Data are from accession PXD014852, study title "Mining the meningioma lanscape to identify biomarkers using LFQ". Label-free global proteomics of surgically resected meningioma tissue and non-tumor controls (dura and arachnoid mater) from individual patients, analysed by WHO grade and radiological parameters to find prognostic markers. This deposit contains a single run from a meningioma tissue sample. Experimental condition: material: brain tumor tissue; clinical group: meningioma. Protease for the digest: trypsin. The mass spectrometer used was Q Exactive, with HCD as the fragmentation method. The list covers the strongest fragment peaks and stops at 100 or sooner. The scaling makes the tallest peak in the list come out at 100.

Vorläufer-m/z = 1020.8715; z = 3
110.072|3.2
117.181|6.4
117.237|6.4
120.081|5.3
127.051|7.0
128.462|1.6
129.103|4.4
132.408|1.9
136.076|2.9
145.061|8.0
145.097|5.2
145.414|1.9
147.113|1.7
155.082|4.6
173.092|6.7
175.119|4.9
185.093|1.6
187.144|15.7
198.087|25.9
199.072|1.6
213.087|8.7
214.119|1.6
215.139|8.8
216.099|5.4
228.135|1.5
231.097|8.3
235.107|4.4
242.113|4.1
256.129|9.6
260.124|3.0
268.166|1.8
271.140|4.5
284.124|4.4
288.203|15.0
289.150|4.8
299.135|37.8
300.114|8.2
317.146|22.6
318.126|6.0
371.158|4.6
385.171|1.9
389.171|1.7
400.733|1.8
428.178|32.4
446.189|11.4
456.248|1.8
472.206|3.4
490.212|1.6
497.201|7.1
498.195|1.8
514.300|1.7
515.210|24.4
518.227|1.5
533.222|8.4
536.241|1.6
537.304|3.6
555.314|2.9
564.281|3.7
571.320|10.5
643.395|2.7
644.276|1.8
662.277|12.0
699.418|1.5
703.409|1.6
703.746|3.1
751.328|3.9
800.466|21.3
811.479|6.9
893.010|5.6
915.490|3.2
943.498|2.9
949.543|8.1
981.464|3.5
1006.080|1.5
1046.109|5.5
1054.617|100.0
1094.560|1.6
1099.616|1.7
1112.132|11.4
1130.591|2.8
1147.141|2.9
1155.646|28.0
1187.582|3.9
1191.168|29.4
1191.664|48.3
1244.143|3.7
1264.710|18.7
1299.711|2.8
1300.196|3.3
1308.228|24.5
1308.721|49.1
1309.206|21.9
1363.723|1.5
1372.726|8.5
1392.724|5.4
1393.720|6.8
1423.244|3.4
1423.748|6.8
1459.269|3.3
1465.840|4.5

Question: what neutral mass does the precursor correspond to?
Evaluating 3 × (m/z − 1.00728) gives 3059.593 Da.

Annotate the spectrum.
175.119 = y1 +R, 288.203 = y2 +I, 514.300 = y4 +PE, 571.320 = y5 +G, 699.418 = y6 +K, 800.466 = y7 +T, 400.733 = y7++, 915.490 = y8 +D, 1099.616 = y10 +AL, 1465.840 = y14, 811.479 = y15++ +R, 893.010 = y16++ +Y, 949.543 = y17++ +L, 1006.080 = y18++ +I, 1054.617 = y19++ +P, 1112.132 = y20++ +D, 1155.646 = y21++ +S, 1191.168 = y22++ +A, 1264.710 = y23++ +F, 1308.228 = y24++ +S, 1372.726 = y25++ +E, 1423.244 = y26++ +T, 145.061 = b1 +[+43.0058]-T, 216.099 = b2 +A, 317.146 = b3 +T, 446.189 = b4 +E, 533.222 = b5 +S, 751.328 = b7 +FA, 1046.109 = y19-NH3++, 1147.141 = y21-NH3++, 1299.711 = y24-NH3++, 1363.723 = y25-H2O++, 198.087 = b2-H2O, 299.135 = b3-H2O, 428.178 = b4-H2O, 515.210 = b5-H2O, 662.277 = b6-H2O, 289.150 = a3, 145.097 = int(AT-CO), 155.082 = int(GP), 173.092 = int(AT), 185.093 = int(DP-CO), 213.087 = int(DP), 231.097 = int(TE), 235.107 = int(SF), 268.166 = int(PVA), 284.124 = int(GPE), 371.158 = int(ASDP), 389.171 = int(ATES), 643.395 = int(PILYR), 120.081 = imm F, 136.076 = imm Y, 1191.664 = y22++ 13C, 1308.721 = y24++ 13C, 1423.748 = y26++ 13C

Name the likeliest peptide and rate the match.
[+43.0058]-TATESFASDPILYRPVAVALDTKGPEIR
Certainty: 90%
Not ruled out: none

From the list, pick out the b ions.
b1, b2, b3, b4, b5 and b7.

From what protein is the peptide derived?
Pyruvate kinase PKM (PKM, P14618), residues 93 to 120.